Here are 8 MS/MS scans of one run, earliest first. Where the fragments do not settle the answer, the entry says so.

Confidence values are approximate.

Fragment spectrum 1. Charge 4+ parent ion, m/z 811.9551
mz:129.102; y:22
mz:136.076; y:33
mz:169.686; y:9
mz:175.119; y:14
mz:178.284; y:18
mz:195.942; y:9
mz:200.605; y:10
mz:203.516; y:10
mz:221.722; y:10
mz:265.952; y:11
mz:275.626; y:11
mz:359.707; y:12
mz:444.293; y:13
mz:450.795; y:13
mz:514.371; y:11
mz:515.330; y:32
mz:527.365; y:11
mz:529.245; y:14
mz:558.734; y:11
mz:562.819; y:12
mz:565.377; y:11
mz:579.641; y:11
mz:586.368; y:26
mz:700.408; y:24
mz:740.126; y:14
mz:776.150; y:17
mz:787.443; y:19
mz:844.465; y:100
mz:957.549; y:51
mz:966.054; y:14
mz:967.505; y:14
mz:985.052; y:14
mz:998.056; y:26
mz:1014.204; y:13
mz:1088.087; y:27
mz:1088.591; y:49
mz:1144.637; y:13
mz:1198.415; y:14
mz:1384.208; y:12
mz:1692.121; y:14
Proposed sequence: KIPAHM[Oxidation]IIIASHRPDITTYLLGSNAAAVVR - probable, 90%
PTMs: oxidation on M6
Bond coverage: 9 of 29
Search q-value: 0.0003
Species: Escherichia coli
Measured neutral mass: 3243.791 Da
Residues the ladder does not order: K1-Y19, A27-V29
Peak identities:
| m/z | ion |
|---|---|
| 844.465 | y9+ |
| 957.549 | y10+ |
| 1088.591 | b19++ isotope |
| 136.076 | immonium Y |
| 515.330 | y5+ |
| 1088.087 | b19++ |
| 586.368 | y6+ |
| 700.408 | y7+ |
| 787.443 | y8+ |
| 175.119 | y1+ |
| 1144.637 | b20++ |
| 444.293 | y4+ |

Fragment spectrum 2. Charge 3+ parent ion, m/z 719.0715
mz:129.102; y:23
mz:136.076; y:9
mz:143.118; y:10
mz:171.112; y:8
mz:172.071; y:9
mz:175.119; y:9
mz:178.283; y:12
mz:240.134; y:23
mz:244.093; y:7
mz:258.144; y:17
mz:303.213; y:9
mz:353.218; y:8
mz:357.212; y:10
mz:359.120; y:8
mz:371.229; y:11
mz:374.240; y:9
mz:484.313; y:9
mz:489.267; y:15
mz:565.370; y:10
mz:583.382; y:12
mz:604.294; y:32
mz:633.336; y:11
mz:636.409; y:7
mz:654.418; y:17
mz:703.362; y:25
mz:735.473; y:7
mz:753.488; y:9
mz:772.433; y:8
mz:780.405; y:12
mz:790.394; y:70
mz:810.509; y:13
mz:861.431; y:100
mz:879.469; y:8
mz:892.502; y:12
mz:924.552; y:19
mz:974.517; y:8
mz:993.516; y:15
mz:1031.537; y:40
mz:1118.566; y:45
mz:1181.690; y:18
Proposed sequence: EKILVAVGNISGIASVDDQVK - confident, 99%
PTMs: none
Bond coverage: 17 of 20
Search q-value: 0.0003
Species: Escherichia coli
Measured neutral mass: 2154.193 Da
Residues the ladder does not order: E1-K2, Q19-K21
Peak identities:
| m/z | ion |
|---|---|
| 861.431 | y8+ |
| 790.394 | y7+ |
| 1118.566 | y11+ |
| 1031.537 | y10+ |
| 604.294 | y5+ |
| 703.362 | y6+ |
| 240.134 | b2-H2O+ |
| 129.102 | y1-H2O+ |
| 924.552 | b9+ |
| 1181.690 | b12+ |
| 654.418 | b6+ |
| 258.144 | b2+ |
| 489.267 | y4+ |
| 810.509 | b8+ |
| 583.382 | b5+ |
| 371.229 | b3+ |
| 565.370 | b5-H2O+ |
| 143.118 | int VA-CO |
| 357.212 | y3-NH3+ |
| 374.240 | y3+ |
| 484.313 | b4+ |
| 753.488 | b7+ |
| 172.071 | int GN |
| 353.218 | b3-H2O+ |
| 359.120 | int DDQ |
| 171.112 | int VA |
| 974.517 | y9+ |
| 735.473 | b7-H2O+ |
| 244.093 | int DQ |
| 636.409 | b6-H2O+ |

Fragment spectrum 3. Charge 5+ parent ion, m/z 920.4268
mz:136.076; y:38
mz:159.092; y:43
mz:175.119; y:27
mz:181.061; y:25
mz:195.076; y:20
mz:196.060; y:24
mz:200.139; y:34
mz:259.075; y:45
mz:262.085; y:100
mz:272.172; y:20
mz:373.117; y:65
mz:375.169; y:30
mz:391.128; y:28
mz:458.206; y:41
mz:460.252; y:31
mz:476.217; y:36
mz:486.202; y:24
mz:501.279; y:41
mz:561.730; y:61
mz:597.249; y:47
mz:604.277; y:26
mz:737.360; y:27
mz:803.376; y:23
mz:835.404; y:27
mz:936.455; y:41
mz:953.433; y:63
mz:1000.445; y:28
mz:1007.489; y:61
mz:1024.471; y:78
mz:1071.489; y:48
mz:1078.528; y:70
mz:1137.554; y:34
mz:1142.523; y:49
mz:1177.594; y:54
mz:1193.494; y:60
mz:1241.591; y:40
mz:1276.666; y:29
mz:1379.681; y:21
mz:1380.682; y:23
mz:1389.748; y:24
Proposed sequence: EM[Oxidation]NIADYDAELWQAM[Oxidation]EQEKVRQEEHIELIASENYTSPR - possible, 60%
Measured neutral mass: 4597.098 Da
Peak identities:
| m/z | ion |
|---|---|
| 1024.471 | y9+ |
| 373.117 | b3-H2O+ |
| 953.433 | y8+ |
| 259.075 | b2-H2O+ |
| 159.092 | immonium W |
| 136.076 | immonium Y |
| 1137.554 | y10+ |
| 460.252 | y4+ |
| 375.169 | int M[Oxidation]NI |
| 391.128 | b3+ |
| 175.119 | y1+ |
| 737.360 | y6+ |
| 486.202 | b4-H2O+ |
| 1380.682 | y12+ isotope |
| 1379.681 | y12+ |
| 272.172 | y2+ |

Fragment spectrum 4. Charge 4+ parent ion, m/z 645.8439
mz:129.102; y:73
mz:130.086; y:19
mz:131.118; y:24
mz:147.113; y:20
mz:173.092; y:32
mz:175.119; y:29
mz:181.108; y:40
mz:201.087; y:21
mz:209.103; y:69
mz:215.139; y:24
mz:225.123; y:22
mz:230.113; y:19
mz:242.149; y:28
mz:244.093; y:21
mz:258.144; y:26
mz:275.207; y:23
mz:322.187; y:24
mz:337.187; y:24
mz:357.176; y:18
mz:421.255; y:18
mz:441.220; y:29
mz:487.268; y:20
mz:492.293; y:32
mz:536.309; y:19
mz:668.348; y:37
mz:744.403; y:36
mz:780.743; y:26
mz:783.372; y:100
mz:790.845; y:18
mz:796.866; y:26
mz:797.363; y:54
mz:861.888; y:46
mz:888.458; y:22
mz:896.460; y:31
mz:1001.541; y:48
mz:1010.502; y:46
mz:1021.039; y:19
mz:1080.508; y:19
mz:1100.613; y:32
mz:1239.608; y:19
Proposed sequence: LQDALGDRFLLVTQNIDNLHER - probable, 90%
PTMs: none
Bond coverage: 9 of 21
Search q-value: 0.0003
Species: Escherichia coli
Measured neutral mass: 2579.346 Da
Residues the ladder does not order: L1-Q2, A4-V12, T13-Q14, N18-L19, H20-E21
Peak identities:
| m/z | ion |
|---|---|
| 783.372 | y6+ |
| 1010.502 | y8+ |
| 668.348 | y5+ |
| 896.460 | y7+ |
| 175.119 | y1+ |
| 441.220 | y3+ |
| 242.149 | b2+ |
| 225.123 | b2-NH3+ |
| 1239.608 | y10+ |
| 357.176 | b3+ |
Probably co-isolated: HAIVAITEHMC[Carbamidomethyl]DVDELAHFIEK (4+, m/z 645.32): y1+ 147.113, b2+ 209.103, b3+ 322.187, b4+ 421.255, b5+ 492.293, y4+ 536.309, y6+ 744.403

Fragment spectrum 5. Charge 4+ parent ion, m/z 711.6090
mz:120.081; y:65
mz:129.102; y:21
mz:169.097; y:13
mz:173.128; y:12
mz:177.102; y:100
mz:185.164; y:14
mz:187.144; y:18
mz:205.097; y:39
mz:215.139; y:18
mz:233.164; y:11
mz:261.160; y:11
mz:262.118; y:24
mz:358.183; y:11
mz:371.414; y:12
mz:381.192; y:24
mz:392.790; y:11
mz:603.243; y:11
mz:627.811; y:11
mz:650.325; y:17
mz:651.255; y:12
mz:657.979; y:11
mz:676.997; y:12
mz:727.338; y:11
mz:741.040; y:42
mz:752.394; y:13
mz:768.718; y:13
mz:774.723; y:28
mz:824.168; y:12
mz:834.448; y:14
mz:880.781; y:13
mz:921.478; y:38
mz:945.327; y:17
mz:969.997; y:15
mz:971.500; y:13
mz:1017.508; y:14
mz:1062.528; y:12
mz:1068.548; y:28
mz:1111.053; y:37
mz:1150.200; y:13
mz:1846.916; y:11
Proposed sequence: GFGFITPADGSKDVFVHFSAIQGNGFK - probable, 90%
PTMs: none
Bond coverage: 9 of 26
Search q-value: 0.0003
Species: Escherichia coli
Measured neutral mass: 2842.407 Da
Residues the ladder does not order: G1-F2, F4-T6, A8-H17, A20-I21, G23-K27
Peak identities:
| m/z | ion |
|---|---|
| 177.102 | a2+ |
| 120.081 | immonium F |
| 741.040 | y21+++ |
| 205.097 | b2+ |
| 921.478 | y9+ |
| 1111.053 | y21++ |
| 1068.548 | y10+ |
| 774.723 | b22+++ |
| 262.118 | b3+ |
| 129.102 | y1-H2O+ |
| 215.139 | int IT |
| 187.144 | int IT-CO |
| 650.325 | y6+ |
| 834.448 | y8+ |
| 169.097 | int PA |
| 1062.528 | y20++ |
| 233.164 | int FI-CO |
| 261.160 | int FI |

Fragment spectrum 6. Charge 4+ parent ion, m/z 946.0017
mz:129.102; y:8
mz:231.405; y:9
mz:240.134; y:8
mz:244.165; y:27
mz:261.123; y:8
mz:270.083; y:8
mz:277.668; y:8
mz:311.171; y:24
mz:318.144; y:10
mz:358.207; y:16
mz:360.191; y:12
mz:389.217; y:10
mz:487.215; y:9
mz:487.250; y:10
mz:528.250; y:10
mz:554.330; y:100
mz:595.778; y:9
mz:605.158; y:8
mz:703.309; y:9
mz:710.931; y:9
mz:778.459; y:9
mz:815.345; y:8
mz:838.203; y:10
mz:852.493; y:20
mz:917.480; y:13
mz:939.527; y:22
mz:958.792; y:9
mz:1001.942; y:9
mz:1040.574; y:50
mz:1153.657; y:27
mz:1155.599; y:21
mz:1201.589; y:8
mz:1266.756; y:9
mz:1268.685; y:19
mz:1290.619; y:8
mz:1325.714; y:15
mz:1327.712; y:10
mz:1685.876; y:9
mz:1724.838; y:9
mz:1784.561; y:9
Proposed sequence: SKTIATENAPAAIGPYVQGVDLGNM[Oxidation]IITSGQIPVNPK - probable, 90%
PTMs: oxidation on M25
Bond coverage: 10 of 36
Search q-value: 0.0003
Species: Escherichia coli
Measured neutral mass: 3779.978 Da
Residues the ladder does not order: S1-A12, P15-I26, G30-I32, P33-V34, P36-K37
Peak identities:
| m/z | ion |
|---|---|
| 554.330 | y5+ |
| 1040.574 | y10+ |
| 1153.657 | y11+ |
| 244.165 | y2+ |
| 311.171 | int PVN |
| 939.527 | y9+ |
| 1155.599 | b12+ |
| 852.493 | y8+ |
| 1268.685 | b13+ |
| 358.207 | y3+ |
| 1325.714 | b14+ |
| 360.191 | int PYV |
| 318.144 | int GPY |
| 277.668 | y5++ |
| 129.102 | y1-H2O+ |
| 240.134 | int APA |
| 261.123 | int PY |

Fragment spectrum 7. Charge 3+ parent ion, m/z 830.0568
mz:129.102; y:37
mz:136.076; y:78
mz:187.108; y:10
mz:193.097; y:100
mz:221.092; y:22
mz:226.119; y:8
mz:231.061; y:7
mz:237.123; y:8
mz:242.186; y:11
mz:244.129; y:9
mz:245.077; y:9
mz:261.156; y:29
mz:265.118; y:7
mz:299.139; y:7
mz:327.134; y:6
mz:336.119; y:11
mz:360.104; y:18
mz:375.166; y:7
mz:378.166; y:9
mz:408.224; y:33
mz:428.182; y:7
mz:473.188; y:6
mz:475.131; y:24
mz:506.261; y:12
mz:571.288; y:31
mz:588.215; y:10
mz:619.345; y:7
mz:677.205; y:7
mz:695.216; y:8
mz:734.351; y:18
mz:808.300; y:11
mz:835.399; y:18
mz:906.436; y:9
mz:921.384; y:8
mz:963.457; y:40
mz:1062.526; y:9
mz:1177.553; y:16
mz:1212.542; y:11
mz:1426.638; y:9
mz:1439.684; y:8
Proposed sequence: GYDDEDILKYVDVGATYYFNK - confident, 99%
PTMs: none
Bond coverage: 16 of 20
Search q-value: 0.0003
Species: Escherichia coli
Measured neutral mass: 2487.149 Da
Residues the ladder does not order: G1-Y2, D4-D6, N20-K21
Peak identities:
| m/z | ion |
|---|---|
| 193.097 | a2+ |
| 136.076 | immonium Y |
| 963.457 | y8+ |
| 129.102 | y1-H2O+ |
| 408.224 | y3+ |
| 571.288 | y4+ |
| 261.156 | y2+ |
| 475.131 | int DDED |
| 221.092 | b2+ |
| 360.104 | int DDE |
| 734.351 | y5+ |
| 835.399 | y6+ |
| 1177.553 | y10+ |
| 506.261 | int KYVD |
| 242.186 | int LK |
| 1212.542 | b10+ |
| 808.300 | b7+ |
| 336.119 | b3+ |
| 906.436 | y7+ |
| 1062.526 | y9+ |
| 1426.638 | b12+ |
| 244.129 | y2-NH3+ |
| 245.077 | int DE |
| 378.166 | int YVD |
| 695.216 | b6+ |
| 237.123 | int TY-CO |
| 921.384 | b8+ |
| 1439.684 | y12+ |
| 299.139 | int YY-CO |
| 677.205 | b6-H2O+ |
| 265.118 | int TY |
| 231.061 | int DD |
| 428.182 | int TYY |
| 327.134 | int YY |
| 473.188 | int DEDI |

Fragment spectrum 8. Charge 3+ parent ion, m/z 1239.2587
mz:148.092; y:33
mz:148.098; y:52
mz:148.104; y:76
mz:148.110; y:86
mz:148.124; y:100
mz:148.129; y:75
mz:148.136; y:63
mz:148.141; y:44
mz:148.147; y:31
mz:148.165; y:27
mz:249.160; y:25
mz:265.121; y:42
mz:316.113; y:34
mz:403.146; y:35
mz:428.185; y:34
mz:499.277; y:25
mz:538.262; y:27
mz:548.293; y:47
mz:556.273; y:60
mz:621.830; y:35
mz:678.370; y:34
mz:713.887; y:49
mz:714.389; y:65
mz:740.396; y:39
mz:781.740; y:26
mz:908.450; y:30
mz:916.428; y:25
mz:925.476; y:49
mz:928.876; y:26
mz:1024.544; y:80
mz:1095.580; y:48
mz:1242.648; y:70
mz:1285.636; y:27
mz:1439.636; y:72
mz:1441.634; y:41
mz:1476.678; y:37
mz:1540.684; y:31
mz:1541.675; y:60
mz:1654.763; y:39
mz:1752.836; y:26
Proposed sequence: LGGAQEIANAVAFLASDEAAYITGETLHVNGGM[Oxidation]YM[Oxidation]V - probable, 90%
PTMs: oxidation on M33 and oxidation on M35
Bond coverage: 10 of 35
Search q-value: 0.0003
Species: Escherichia coli
Measured neutral mass: 3714.754 Da
Residues the ladder does not order: L1-E6, I7-A8, N9-A10, L14-I22, G24-M33, M35-V36
Peak identities:
| m/z | ion |
|---|---|
| 1024.544 | b11+ |
| 1439.636 | y13+ |
| 1242.648 | b13+ |
| 556.273 | b6+ |
| 925.476 | b10+ |
| 1095.580 | b12+ |
| 265.121 | y2+ |
| 740.396 | b8+ |
| 1476.678 | y14-CH4SO+ |
| 403.146 | int ASDE |
| 316.113 | int DEA |
| 428.185 | y3+ |
| 1540.684 | y14+ |
| 908.450 | b10-NH3+ |
| 538.262 | b6-H2O+ |
| 1752.836 | y16-CH4SO+ |

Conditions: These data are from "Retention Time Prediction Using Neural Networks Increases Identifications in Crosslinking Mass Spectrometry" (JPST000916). Sample organism: Escherichia coli. Sample details: material: Fanconi anaemia monoubiquitin ligase complex; extract: SCX fractionation; fraction: SCX 25 to 28. The sample was digested using trypsin. Instrument used: Q Exactive.